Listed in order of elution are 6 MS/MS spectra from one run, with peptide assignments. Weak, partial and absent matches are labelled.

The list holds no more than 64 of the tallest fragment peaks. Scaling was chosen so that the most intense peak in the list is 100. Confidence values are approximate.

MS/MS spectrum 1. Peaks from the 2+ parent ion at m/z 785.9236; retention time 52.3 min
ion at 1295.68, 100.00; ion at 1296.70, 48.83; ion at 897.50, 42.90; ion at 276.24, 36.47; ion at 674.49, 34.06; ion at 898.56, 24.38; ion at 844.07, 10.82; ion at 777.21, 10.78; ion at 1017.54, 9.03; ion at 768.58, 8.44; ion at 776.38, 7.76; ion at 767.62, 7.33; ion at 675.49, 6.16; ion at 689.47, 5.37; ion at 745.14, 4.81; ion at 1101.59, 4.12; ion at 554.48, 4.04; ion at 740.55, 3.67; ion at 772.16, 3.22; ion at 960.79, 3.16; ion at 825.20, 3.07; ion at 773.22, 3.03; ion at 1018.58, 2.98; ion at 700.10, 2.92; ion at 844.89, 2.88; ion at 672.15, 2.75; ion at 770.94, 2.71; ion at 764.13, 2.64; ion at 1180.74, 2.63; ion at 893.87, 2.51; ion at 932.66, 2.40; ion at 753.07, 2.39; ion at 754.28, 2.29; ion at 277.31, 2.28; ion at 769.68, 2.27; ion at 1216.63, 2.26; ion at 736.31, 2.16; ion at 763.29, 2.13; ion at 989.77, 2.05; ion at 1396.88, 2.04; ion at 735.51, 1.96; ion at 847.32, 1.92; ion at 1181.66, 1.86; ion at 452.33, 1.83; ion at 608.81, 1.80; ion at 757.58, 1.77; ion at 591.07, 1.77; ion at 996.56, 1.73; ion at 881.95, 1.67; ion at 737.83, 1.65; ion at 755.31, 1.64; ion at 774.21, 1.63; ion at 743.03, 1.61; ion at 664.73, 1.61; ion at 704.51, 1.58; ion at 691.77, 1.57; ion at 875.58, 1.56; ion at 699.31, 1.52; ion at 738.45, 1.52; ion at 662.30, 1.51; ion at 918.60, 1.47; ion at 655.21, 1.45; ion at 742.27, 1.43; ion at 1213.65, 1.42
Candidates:
#1 GGILGRPMDVAIDTR (prob. 99%)
Mods: none
Monoisotopic mass: 1569.8297 Da
Share of listed intensity explained: 70%
Backbone bonds with an ion: 6 of 14
Peak assignments:
ion at 1295.68, 100.00 b13; ion at 1296.70, 48.83 b13 M+1; ion at 897.50, 42.90 b9; ion at 276.24, 36.47 y2; ion at 674.49, 34.06 y6; ion at 898.56, 24.38 b9 M+1; ion at 844.07, 10.82 unknown; ion at 777.21, 10.78 parent-18^2+; ion at 1017.54, 9.03 y9; ion at 768.58, 8.44 unknown; ion at 776.38, 7.76 unknown; ion at 767.62, 7.33 unknown; ion at 675.49, 6.16 y6 M+1; ion at 689.47, 5.37 unknown; ion at 745.14, 4.81 unknown; ion at 1101.59, 4.12 unknown; ion at 554.48, 4.04 b6; ion at 740.55, 3.67 unknown; ion at 772.16, 3.22 unknown; ion at 960.79, 3.16 unknown; ion at 825.20, 3.07 unknown; ion at 773.22, 3.03 unknown; ion at 1018.58, 2.98 y9 M+1; ion at 700.10, 2.92 unknown; ion at 844.89, 2.88 unknown; ion at 672.15, 2.75 unknown; ion at 770.94, 2.71 unknown; ion at 764.13, 2.64 unknown; ion at 1180.74, 2.63 b12; ion at 893.87, 2.51 unknown; ion at 932.66, 2.40 unknown; ion at 753.07, 2.39 unknown; ion at 754.28, 2.29 unknown; ion at 277.31, 2.28 unknown; ion at 769.68, 2.27 unknown; ion at 1216.63, 2.26 unknown; ion at 736.31, 2.16 unknown; ion at 763.29, 2.13 unknown; ion at 989.77, 2.05 unknown; ion at 1396.88, 2.04 b14; ion at 735.51, 1.96 unknown; ion at 847.32, 1.92 unknown; ion at 1181.66, 1.86 b12 M+1; ion at 452.33, 1.83 unknown; ion at 608.81, 1.80 unknown; ion at 757.58, 1.77 unknown; ion at 591.07, 1.77 unknown; ion at 996.56, 1.73 b10; ion at 881.95, 1.67 unknown; ion at 737.83, 1.65 unknown; ion at 755.31, 1.64 unknown; ion at 774.21, 1.63 unknown; ion at 743.03, 1.61 unknown; ion at 664.73, 1.61 unknown; ion at 704.51, 1.58 unknown; ion at 691.77, 1.57 unknown; ion at 875.58, 1.56 unknown; ion at 699.31, 1.52 unknown; ion at 738.45, 1.52 unknown; ion at 662.30, 1.51 unknown; ion at 918.60, 1.47 unknown; ion at 655.21, 1.45 unknown; ion at 742.27, 1.43 unknown; ion at 1213.65, 1.42 unknown

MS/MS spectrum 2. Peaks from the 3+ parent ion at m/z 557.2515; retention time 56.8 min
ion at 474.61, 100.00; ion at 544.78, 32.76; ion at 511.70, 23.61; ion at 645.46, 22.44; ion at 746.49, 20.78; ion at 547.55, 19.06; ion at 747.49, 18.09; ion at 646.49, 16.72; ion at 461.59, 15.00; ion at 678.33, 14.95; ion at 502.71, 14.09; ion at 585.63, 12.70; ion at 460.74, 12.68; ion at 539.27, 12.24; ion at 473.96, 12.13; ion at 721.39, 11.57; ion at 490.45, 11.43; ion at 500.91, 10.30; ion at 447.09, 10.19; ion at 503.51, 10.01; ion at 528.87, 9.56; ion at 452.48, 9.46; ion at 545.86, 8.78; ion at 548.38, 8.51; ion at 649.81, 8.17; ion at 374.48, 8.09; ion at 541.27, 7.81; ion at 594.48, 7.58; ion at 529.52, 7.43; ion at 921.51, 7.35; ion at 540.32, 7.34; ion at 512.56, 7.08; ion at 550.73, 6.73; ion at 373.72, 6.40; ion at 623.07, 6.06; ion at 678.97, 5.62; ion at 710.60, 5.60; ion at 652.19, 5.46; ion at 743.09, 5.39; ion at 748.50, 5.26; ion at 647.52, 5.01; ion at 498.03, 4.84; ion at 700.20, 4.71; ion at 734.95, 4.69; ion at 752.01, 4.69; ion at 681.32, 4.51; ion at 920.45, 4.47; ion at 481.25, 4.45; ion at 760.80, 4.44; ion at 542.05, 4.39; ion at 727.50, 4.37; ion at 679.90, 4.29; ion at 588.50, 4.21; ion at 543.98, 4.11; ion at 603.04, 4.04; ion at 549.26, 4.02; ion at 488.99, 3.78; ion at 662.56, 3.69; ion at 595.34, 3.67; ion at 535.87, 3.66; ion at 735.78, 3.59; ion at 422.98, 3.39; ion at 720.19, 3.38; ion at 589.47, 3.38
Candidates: no reliable match

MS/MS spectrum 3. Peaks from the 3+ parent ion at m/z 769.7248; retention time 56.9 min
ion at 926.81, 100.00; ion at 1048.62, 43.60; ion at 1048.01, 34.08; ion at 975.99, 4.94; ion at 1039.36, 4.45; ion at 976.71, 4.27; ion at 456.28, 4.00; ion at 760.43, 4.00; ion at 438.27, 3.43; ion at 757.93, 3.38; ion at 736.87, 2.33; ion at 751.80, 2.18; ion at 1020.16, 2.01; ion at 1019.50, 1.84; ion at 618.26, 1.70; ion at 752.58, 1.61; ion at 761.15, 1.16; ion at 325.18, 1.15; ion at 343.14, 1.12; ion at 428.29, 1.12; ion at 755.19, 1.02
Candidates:
#1 VIGSVPDMDAADTEKAVQVAYK (prob. 60%)
#2 other (prob. 40%)
Peak assignments:
ion at 926.81, 100.00 y17^2+; ion at 1048.62, 43.60 unknown; ion at 1048.01, 34.08 y20^2+; ion at 975.99, 4.94 y18^2+; ion at 1039.36, 4.45 unknown; ion at 976.71, 4.27 unknown; ion at 456.28, 4.00 b5; ion at 760.43, 4.00 y7-18; ion at 438.27, 3.43 b5-18; ion at 757.93, 3.38 unknown; ion at 736.87, 2.33 y21^3+; ion at 751.80, 2.18 unknown; ion at 1020.16, 2.01 unknown; ion at 1019.50, 1.84 unknown; ion at 618.26, 1.70 unknown; ion at 752.58, 1.61 unknown; ion at 761.15, 1.16 unknown; ion at 325.18, 1.15 unknown; ion at 343.14, 1.12 unknown; ion at 428.29, 1.12 unknown; ion at 755.19, 1.02 unknown

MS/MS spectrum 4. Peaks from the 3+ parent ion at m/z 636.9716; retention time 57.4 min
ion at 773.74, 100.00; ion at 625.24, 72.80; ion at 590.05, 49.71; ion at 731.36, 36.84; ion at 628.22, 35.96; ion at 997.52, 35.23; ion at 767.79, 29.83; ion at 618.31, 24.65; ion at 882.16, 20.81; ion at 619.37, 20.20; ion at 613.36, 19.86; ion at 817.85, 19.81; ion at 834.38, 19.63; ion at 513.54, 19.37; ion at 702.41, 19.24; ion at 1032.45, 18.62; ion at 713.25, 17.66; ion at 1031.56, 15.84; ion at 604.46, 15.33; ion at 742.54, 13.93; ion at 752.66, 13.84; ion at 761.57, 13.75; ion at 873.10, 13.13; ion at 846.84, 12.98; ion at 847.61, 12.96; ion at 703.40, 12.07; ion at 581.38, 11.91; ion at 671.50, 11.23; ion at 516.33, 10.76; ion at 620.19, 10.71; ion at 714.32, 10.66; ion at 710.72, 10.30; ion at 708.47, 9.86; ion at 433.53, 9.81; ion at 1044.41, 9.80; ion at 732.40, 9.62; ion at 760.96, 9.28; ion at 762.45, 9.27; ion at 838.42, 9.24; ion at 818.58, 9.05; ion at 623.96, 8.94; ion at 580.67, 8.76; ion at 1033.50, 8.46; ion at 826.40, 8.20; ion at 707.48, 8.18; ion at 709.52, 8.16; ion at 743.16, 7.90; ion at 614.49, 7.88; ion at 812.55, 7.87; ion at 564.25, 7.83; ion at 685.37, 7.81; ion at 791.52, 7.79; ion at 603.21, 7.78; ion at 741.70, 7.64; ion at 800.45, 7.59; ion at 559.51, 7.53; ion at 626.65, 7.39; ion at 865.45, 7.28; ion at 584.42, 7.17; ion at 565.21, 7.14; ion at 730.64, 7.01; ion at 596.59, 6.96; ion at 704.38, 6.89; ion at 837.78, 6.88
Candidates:
#1 SETNADLPSEYWQIQK (prob. 90%)
Mods: none
Monoisotopic mass: 1907.8901 Da
Share of listed intensity explained: 28%
Backbone bonds with an ion: 8 of 15
Peak assignments:
ion at 773.74, 100.00 unknown; ion at 625.24, 72.80 unknown; ion at 590.05, 49.71 y9^2+; ion at 731.36, 36.84 b7; ion at 628.22, 35.96 unknown; ion at 997.52, 35.23 unknown; ion at 767.79, 29.83 unknown; ion at 618.31, 24.65 b6; ion at 882.16, 20.81 b15^2+; ion at 619.37, 20.20 unknown; ion at 613.36, 19.86 unknown; ion at 817.85, 19.81 b14^2+; ion at 834.38, 19.63 unknown; ion at 513.54, 19.37 unknown; ion at 702.41, 19.24 y5; ion at 1032.45, 18.62 unknown; ion at 713.25, 17.66 b7-18; ion at 1031.56, 15.84 unknown; ion at 604.46, 15.33 b11^2+; ion at 742.54, 13.93 unknown; ion at 752.66, 13.84 unknown; ion at 761.57, 13.75 b13^2+; ion at 873.10, 13.13 b15-18^2+; ion at 846.84, 12.98 unknown; ion at 847.61, 12.96 unknown; ion at 703.40, 12.07 unknown; ion at 581.38, 11.91 unknown; ion at 671.50, 11.23 unknown; ion at 516.33, 10.76 y4; ion at 620.19, 10.71 unknown; ion at 714.32, 10.66 b7-18 M+1; ion at 710.72, 10.30 unknown; ion at 708.47, 9.86 unknown; ion at 433.53, 9.81 unknown; ion at 1044.41, 9.80 b10; ion at 732.40, 9.62 b7 M+1; ion at 760.96, 9.28 unknown; ion at 762.45, 9.27 unknown; ion at 838.42, 9.24 unknown; ion at 818.58, 9.05 unknown; ion at 623.96, 8.94 unknown; ion at 580.67, 8.76 unknown; ion at 1033.50, 8.46 unknown; ion at 826.40, 8.20 unknown; ion at 707.48, 8.18 unknown; ion at 709.52, 8.16 unknown; ion at 743.16, 7.90 unknown; ion at 614.49, 7.88 unknown; ion at 812.55, 7.87 unknown; ion at 564.25, 7.83 unknown; ion at 685.37, 7.81 y5-17; ion at 791.52, 7.79 unknown; ion at 603.21, 7.78 unknown; ion at 741.70, 7.64 unknown; ion at 800.45, 7.59 unknown; ion at 559.51, 7.53 unknown; ion at 626.65, 7.39 unknown; ion at 865.45, 7.28 y6; ion at 584.42, 7.17 unknown; ion at 565.21, 7.14 unknown; ion at 730.64, 7.01 unknown; ion at 596.59, 6.96 unknown; ion at 704.38, 6.89 unknown; ion at 837.78, 6.88 unknown

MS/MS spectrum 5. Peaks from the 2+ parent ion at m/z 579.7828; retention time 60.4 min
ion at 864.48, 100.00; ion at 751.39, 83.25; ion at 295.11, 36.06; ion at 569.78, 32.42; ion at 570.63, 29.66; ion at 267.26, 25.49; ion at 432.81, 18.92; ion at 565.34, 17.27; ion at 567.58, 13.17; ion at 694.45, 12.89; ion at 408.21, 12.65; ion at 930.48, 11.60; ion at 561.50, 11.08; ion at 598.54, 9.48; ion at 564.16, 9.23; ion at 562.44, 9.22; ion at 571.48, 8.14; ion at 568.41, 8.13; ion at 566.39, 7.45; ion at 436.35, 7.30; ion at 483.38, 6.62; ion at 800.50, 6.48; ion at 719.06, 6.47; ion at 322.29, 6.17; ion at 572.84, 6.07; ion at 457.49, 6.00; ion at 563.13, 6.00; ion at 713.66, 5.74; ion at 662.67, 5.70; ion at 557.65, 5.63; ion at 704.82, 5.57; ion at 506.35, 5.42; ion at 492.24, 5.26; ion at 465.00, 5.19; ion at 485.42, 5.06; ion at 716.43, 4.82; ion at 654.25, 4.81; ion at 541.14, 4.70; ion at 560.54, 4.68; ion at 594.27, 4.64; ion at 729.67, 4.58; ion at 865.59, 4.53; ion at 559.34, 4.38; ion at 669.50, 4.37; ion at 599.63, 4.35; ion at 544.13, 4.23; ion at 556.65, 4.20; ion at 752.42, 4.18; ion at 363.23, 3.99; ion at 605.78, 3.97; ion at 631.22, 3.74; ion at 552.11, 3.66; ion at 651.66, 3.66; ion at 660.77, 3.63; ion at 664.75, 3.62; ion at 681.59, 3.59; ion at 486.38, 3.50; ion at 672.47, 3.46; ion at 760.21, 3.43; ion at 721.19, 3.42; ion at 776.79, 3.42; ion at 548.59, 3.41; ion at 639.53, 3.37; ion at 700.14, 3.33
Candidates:
#1 FFLGEENFR (prob. 99%)
Mods: none
Monoisotopic mass: 1157.5506 Da
Share of listed intensity explained: 50%
Backbone bonds with an ion: 6 of 8
Peak assignments:
ion at 864.48, 100.00 y7; ion at 751.39, 83.25 y6; ion at 295.11, 36.06 b2; ion at 569.78, 32.42 unknown; ion at 570.63, 29.66 unknown; ion at 267.26, 25.49 a2; ion at 432.81, 18.92 y7^2+; ion at 565.34, 17.27 y4; ion at 567.58, 13.17 unknown; ion at 694.45, 12.89 y5; ion at 408.21, 12.65 b3; ion at 930.48, 11.60 unknown; ion at 561.50, 11.08 unknown; ion at 598.54, 9.48 unknown; ion at 564.16, 9.23 unknown; ion at 562.44, 9.22 unknown; ion at 571.48, 8.14 unknown; ion at 568.41, 8.13 unknown; ion at 566.39, 7.45 unknown; ion at 436.35, 7.30 y3; ion at 483.38, 6.62 unknown; ion at 800.50, 6.48 unknown; ion at 719.06, 6.47 unknown; ion at 322.29, 6.17 y2; ion at 572.84, 6.07 unknown; ion at 457.49, 6.00 unknown; ion at 563.13, 6.00 unknown; ion at 713.66, 5.74 unknown; ion at 662.67, 5.70 unknown; ion at 557.65, 5.63 unknown; ion at 704.82, 5.57 unknown; ion at 506.35, 5.42 unknown; ion at 492.24, 5.26 unknown; ion at 465.00, 5.19 unknown; ion at 485.42, 5.06 unknown; ion at 716.43, 4.82 unknown; ion at 654.25, 4.81 unknown; ion at 541.14, 4.70 unknown; ion at 560.54, 4.68 unknown; ion at 594.27, 4.64 b5; ion at 729.67, 4.58 unknown; ion at 865.59, 4.53 y7 M+1; ion at 559.34, 4.38 unknown; ion at 669.50, 4.37 unknown; ion at 599.63, 4.35 unknown; ion at 544.13, 4.23 unknown; ion at 556.65, 4.20 unknown; ion at 752.42, 4.18 y6 M+1; ion at 363.23, 3.99 unknown; ion at 605.78, 3.97 unknown; ion at 631.22, 3.74 unknown; ion at 552.11, 3.66 unknown; ion at 651.66, 3.66 unknown; ion at 660.77, 3.63 unknown; ion at 664.75, 3.62 unknown; ion at 681.59, 3.59 unknown; ion at 486.38, 3.50 unknown; ion at 672.47, 3.46 unknown; ion at 760.21, 3.43 unknown; ion at 721.19, 3.42 unknown; ion at 776.79, 3.42 unknown; ion at 548.59, 3.41 unknown; ion at 639.53, 3.37 unknown; ion at 700.14, 3.33 unknown

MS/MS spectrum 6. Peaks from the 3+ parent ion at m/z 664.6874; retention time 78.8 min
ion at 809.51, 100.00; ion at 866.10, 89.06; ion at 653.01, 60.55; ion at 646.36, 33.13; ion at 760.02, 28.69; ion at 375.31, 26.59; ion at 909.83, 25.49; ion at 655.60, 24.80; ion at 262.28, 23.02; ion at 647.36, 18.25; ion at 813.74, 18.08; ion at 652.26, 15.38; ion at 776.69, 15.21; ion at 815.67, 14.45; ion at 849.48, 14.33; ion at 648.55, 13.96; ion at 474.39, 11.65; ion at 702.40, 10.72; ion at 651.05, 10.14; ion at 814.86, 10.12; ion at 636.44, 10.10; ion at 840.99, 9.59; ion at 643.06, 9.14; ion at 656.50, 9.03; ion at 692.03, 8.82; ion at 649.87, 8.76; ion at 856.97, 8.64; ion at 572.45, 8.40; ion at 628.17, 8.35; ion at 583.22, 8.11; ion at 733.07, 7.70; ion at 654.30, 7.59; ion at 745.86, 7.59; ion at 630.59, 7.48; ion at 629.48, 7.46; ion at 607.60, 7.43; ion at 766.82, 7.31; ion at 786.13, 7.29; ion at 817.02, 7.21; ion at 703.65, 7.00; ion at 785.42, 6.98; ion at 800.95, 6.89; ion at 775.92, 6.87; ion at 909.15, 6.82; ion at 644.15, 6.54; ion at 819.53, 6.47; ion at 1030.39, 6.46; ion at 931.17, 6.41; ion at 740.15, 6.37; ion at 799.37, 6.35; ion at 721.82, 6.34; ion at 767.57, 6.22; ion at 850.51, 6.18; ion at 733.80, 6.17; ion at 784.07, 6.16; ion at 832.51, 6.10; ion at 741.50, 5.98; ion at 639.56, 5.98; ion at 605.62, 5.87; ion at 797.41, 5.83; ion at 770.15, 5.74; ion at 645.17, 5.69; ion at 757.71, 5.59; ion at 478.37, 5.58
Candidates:
#1 QSILSAWEDIFDLVLSR (prob. 90%)
Mods: none
Monoisotopic mass: 1991.0364 Da
Share of listed intensity explained: 41%
Backbone bonds with an ion: 7 of 16
Peak assignments:
ion at 809.51, 100.00 b14^2+; ion at 866.10, 89.06 b15^2+; ion at 653.01, 60.55 unknown; ion at 646.36, 33.13 unknown; ion at 760.02, 28.69 b13^2+; ion at 375.31, 26.59 y3; ion at 909.83, 25.49 b16^2+; ion at 655.60, 24.80 unknown; ion at 262.28, 23.02 y2; ion at 647.36, 18.25 unknown; ion at 813.74, 18.08 unknown; ion at 652.26, 15.38 unknown; ion at 776.69, 15.21 unknown; ion at 815.67, 14.45 unknown; ion at 849.48, 14.33 y7; ion at 648.55, 13.96 unknown; ion at 474.39, 11.65 y4; ion at 702.40, 10.72 y6; ion at 651.05, 10.14 unknown; ion at 814.86, 10.12 unknown; ion at 636.44, 10.10 unknown; ion at 840.99, 9.59 unknown; ion at 643.06, 9.14 unknown; ion at 656.50, 9.03 unknown; ion at 692.03, 8.82 unknown; ion at 649.87, 8.76 unknown; ion at 856.97, 8.64 b15-18^2+; ion at 572.45, 8.40 b10^2+ or a6; ion at 628.17, 8.35 unknown; ion at 583.22, 8.11 unknown; ion at 733.07, 7.70 unknown; ion at 654.30, 7.59 unknown; ion at 745.86, 7.59 unknown; ion at 630.59, 7.48 unknown; ion at 629.48, 7.46 unknown; ion at 607.60, 7.43 unknown; ion at 766.82, 7.31 unknown; ion at 786.13, 7.29 unknown; ion at 817.02, 7.21 unknown; ion at 703.65, 7.00 unknown; ion at 785.42, 6.98 unknown; ion at 800.95, 6.89 unknown; ion at 775.92, 6.87 y13^2+; ion at 909.15, 6.82 unknown; ion at 644.15, 6.54 unknown; ion at 819.53, 6.47 unknown; ion at 1030.39, 6.46 unknown; ion at 931.17, 6.41 unknown; ion at 740.15, 6.37 unknown; ion at 799.37, 6.35 unknown; ion at 721.82, 6.34 unknown; ion at 767.57, 6.22 unknown; ion at 850.51, 6.18 y7 M+1; ion at 733.80, 6.17 unknown; ion at 784.07, 6.16 unknown; ion at 832.51, 6.10 unknown; ion at 741.50, 5.98 unknown; ion at 639.56, 5.98 unknown; ion at 605.62, 5.87 unknown; ion at 797.41, 5.83 unknown; ion at 770.15, 5.74 unknown; ion at 645.17, 5.69 unknown; ion at 757.71, 5.59 unknown; ion at 478.37, 5.58 unknown

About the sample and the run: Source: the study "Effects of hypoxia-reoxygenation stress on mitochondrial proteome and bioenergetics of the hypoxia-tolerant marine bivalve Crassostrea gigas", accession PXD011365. The sample derives from Magallana gigas. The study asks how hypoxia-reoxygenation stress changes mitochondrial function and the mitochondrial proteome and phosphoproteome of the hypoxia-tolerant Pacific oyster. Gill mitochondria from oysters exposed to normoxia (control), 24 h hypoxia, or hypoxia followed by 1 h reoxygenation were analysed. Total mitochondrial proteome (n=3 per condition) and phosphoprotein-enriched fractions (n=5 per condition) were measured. Sample details: material: gill mitochondria. The protease used was trypsin. Ions fragmented via CID. Expect fragment mass errors of up to 0.5 m/z.